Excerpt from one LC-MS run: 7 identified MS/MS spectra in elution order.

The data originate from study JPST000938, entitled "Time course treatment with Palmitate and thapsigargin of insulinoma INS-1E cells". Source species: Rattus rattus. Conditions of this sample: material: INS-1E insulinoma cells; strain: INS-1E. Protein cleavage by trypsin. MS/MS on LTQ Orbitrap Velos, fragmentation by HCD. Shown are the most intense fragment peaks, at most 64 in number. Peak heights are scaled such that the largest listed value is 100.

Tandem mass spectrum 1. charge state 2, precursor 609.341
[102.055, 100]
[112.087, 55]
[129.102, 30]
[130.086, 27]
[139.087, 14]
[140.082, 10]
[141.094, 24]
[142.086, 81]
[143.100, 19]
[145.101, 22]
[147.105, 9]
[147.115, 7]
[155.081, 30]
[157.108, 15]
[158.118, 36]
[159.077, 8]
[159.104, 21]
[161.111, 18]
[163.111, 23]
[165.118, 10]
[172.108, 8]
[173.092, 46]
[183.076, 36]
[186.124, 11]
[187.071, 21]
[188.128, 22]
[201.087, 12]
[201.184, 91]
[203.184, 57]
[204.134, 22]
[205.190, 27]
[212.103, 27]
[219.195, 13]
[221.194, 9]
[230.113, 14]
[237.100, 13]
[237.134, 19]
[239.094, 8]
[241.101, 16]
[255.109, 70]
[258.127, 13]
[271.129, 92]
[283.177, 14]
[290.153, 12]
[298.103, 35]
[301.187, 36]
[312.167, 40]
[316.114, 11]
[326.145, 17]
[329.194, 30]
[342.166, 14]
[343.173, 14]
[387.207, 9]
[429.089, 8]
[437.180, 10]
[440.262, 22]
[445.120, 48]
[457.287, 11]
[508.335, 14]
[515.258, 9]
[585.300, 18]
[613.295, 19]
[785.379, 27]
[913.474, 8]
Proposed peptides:
1) [Acetyl]-VEADRPGK[iTRAQ8plex] (90%)
Intensity explained: 24%; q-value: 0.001; Observed mass: 1216.667 Da
Fragment assignments: immonium E (102.055), immonium R-NH3 (112.087), b1 (142.086), b2 (271.129), b3 (342.166), y2 (508.335), a5 (585.300), b5 (613.295)

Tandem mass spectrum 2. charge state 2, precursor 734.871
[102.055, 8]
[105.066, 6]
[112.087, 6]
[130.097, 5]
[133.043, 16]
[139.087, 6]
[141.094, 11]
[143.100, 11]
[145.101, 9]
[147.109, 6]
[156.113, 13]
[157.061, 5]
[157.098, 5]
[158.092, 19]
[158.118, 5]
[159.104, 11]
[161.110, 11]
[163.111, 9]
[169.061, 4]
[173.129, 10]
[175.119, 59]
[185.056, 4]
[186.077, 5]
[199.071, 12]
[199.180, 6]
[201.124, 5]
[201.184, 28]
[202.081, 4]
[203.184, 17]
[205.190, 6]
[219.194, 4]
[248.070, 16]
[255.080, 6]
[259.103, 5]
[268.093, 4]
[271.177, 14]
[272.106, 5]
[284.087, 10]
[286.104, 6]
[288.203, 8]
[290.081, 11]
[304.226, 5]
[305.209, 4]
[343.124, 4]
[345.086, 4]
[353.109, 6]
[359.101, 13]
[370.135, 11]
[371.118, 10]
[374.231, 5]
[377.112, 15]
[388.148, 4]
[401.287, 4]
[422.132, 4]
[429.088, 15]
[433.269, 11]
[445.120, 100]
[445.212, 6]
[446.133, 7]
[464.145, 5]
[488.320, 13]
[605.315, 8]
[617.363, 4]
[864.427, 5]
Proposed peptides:
1) [iTRAQ8plex]-QGDSC[Carbamidomethyl]ESIIR (99%)
Intensity explained: 31%; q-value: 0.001; From protein: Leucine--tRNA ligase, cytoplasmic (Lars1, Q5PPJ6); Residues: 1091-1100; Observed mass: 1467.727 Da
Fragment assignments: immonium E (102.055), immonium R-NH3 (112.087), immonium C(cam) (133.043), y1-NH3 (158.092), y1 (175.119), y2-NH3 (271.177), y2 (288.203), intact tag (305.209), internal SC[Carbamidomethyl]E-H2O (359.101), internal SC[Carbamidomethyl]E (377.112), y3 (401.287), b1 (433.269), internal SC[Carbamidomethyl]ES (464.145), y4 (488.320), b3 (605.315), y5 (617.363), y7 (864.427)

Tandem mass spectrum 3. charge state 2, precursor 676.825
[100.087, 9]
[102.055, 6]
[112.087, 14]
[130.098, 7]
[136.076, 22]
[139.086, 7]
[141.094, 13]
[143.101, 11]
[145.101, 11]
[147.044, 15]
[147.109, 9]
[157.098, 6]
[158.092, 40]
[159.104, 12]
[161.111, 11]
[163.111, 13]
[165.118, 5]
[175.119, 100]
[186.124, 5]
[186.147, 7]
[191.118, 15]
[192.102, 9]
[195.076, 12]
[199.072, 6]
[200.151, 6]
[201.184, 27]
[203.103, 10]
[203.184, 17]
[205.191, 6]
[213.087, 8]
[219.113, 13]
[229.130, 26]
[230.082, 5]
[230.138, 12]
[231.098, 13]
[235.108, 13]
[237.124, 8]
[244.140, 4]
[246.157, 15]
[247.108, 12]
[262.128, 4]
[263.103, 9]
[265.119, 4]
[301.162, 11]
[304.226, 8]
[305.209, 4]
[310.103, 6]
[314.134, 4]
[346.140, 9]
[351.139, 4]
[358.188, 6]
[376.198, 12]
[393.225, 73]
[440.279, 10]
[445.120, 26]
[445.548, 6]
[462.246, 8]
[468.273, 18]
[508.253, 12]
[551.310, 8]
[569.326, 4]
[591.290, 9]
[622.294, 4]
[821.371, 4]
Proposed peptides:
1) [iTRAQ8plex]-YTEM[Oxidation]DFAR (99%)
Intensity explained: 56%; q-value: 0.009; Observed mass: 1351.635 Da
Fragment assignments: immonium E (102.055), immonium R-NH3 (112.087), immonium Y (136.076), y1-NH3 (158.092), y1 (175.119), internal FA-CO (191.118), internal TE-CO (203.103), internal TE-H2O (213.087), internal FA (219.113), y2-NH3 (229.130), internal TE (231.098), internal DF-CO (235.108), y2 (246.157), internal DF (263.103), intact tag (305.209), y3-NH3 (376.198), y3 (393.225), a1 (440.279), b1 (468.273), y4 (508.253), b2-H2O (551.310), b2 (569.326), y5-CH4SO (591.290), y7-CH4SO (821.371)

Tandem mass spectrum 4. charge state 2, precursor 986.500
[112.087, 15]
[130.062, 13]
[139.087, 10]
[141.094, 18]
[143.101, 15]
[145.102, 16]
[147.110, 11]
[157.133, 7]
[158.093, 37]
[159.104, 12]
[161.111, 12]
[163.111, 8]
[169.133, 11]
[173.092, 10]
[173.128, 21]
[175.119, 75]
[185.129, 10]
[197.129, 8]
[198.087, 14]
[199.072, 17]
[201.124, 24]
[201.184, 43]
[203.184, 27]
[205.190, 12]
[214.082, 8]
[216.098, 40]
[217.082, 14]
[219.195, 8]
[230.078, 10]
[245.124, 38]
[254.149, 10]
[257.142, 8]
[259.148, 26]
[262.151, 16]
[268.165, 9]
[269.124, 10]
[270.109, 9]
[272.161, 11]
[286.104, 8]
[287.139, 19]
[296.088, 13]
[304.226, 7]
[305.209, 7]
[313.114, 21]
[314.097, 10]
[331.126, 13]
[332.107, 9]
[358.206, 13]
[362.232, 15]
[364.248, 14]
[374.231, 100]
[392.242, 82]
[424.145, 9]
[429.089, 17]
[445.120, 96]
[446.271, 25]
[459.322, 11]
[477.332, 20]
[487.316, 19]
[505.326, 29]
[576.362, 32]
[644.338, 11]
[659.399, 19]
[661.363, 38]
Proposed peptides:
1) [iTRAQ8plex]-SLAM[Oxidation]LGSSEDNTALSR (90%)
Intensity explained: 45%; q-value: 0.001; From protein: Sorting nexin-1 (Snx1, Q99N27); Residues: 350-365; Observed mass: 1970.985 Da
Fragment assignments: immonium R-NH3 (112.087), y1-NH3 (158.093), y1 (175.119), y2-NH3 (245.124), internal ALS-H2O (254.149), y2 (262.151), internal NTA-H2O (269.124), internal ALS (272.161), internal NTA (287.139), intact tag (305.209), internal DNT-H2O (313.114), internal SED-H2O (314.097), internal DNT (331.126), internal SED (332.107), y3-NH3 (358.206), a1 (364.248), b1 (392.242), y4 (446.271), a2 (477.332), b2-H2O (487.316), b2 (505.326), b3 (576.362), y6-NH3 (644.338), b4-CH4SO (659.399), y6 (661.363)

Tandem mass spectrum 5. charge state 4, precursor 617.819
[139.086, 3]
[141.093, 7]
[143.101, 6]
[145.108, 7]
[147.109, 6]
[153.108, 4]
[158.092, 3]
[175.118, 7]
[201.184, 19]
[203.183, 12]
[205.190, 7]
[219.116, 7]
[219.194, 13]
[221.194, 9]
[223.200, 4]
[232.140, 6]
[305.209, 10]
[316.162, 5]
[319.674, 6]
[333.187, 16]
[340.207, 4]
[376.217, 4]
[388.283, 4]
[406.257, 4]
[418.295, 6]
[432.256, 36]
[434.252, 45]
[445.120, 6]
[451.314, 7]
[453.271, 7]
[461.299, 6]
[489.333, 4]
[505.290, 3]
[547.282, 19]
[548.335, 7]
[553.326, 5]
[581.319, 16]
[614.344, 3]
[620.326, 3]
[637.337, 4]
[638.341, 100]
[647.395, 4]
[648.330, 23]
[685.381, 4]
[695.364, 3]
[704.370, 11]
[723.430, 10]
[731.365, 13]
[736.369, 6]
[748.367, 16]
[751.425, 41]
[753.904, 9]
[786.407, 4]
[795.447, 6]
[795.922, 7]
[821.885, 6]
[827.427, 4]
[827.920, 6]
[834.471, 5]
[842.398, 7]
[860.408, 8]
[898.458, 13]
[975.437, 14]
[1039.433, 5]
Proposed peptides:
1) [iTRAQ8plex]-EFGIM[Oxidation]VK[iTRAQ8plex]DEM[Oxidation]TDVTGR (99%)
Intensity explained: 64%; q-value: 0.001; Observed mass: 2467.247 Da
Fragment assignments: y1-NH3 (158.092), y1 (175.118), y2 (232.140), intact tag (305.209), y3-NH3 (316.162), y3 (333.187), a1 (406.257), y4 (432.256), b1 (434.252), y5 (547.282), internal K[iTRAQ8plex]D (548.335), a2 (553.326), b2 (581.319), b3 (638.341), internal VK[iTRAQ8plex]D (647.395), y6 (648.330), y10-CH4SO++ (704.370), a4 (723.430), y7-CH4SO (731.365), y10++ (736.369), b4 (751.425), b5-CH4SO (834.471), y8-CH4SO (860.408), b5 (898.458), y9-CH4SO (975.437), y9 (1039.433)

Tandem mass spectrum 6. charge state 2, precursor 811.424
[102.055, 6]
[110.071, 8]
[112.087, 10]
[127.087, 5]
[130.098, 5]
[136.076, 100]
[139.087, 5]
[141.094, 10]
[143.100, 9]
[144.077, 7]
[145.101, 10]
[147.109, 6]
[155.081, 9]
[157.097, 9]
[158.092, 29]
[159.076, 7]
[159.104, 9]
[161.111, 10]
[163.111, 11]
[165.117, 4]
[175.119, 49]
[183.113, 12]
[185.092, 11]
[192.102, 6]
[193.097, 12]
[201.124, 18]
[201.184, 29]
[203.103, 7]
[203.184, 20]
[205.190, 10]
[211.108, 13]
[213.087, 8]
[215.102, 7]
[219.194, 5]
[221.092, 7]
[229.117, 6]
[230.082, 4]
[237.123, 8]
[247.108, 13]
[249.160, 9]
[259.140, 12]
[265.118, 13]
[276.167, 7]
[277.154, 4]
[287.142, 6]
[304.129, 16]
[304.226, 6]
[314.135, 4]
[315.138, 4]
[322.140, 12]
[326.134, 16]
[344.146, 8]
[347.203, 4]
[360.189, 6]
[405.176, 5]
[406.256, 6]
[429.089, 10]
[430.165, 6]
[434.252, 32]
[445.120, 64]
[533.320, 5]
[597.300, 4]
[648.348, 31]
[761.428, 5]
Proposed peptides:
1) [iTRAQ8plex]-EVDLYTGYTTR (99%)
Intensity explained: 41%; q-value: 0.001; From protein: cAMP and cAMP-inhibited cGMP 3',5'-cyclic phosphodiesterase 10A (Pde10a, Q9QYJ6); Residues: 365-375; Observed mass: 1620.833 Da
Fragment assignments: immonium E (102.055), immonium R-NH3 (112.087), immonium Y (136.076), y1-NH3 (158.092), y1 (175.119), y2-NH3 (259.140), y2 (276.167), internal YTG-H2O (304.129), internal YTG (322.140), y3-NH3 (360.189), a1 (406.256), b1 (434.252), b2 (533.320), y5 (597.300), b3 (648.348), b4 (761.428)

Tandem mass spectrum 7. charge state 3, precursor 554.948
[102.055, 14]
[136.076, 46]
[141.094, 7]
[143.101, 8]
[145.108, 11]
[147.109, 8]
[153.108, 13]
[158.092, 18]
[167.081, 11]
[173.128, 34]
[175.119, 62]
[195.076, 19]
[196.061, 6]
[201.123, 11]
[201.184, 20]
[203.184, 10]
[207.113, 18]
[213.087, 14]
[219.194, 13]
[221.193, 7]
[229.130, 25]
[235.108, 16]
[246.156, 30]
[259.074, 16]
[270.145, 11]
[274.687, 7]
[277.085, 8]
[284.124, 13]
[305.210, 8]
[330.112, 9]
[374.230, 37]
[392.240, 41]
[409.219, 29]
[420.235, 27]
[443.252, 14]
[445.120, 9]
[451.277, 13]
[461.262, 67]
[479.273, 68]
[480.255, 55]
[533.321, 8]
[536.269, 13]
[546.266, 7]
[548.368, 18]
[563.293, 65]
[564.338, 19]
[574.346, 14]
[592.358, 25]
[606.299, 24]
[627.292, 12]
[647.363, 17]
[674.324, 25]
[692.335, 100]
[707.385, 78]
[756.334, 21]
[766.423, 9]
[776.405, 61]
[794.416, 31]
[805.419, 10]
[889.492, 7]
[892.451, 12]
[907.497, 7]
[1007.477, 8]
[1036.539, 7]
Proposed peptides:
1) [iTRAQ8plex]-SSLDSIEM[Oxidation]AYAR (99%)
Intensity explained: 72%; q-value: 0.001; From protein: Nuclear pore complex protein Nup93 (Nup93, Q66HC5); Residues: 176-187; Observed mass: 1661.822 Da
Fragment assignments: immonium E (102.055), immonium Y (136.076), y1-NH3 (158.092), internal SL-CO (173.128), y1 (175.119), internal SL (201.123), internal AY-CO (207.113), y2-NH3 (229.130), internal AY (235.108), y2 (246.156), internal EM[Oxidation]-H2O (259.074), internal EM[Oxidation] (277.085), intact tag (305.210), b1 (392.240), y3 (409.219), a2 (451.277), b2-H2O (461.262), b2 (479.273), y4 (480.255), y5-CH4SO (563.293), b3-H2O (574.346), b3 (592.358), y5 (627.292), y6-CH4SO (692.335), b4 (707.385), y6 (756.334), a5 (766.423), b5-H2O (776.405), b5 (794.416), y7-CH4SO (805.419), b6-H2O (889.492), y8-CH4SO (892.451), b6 (907.497), y9-CH4SO (1007.477), b7 (1036.539)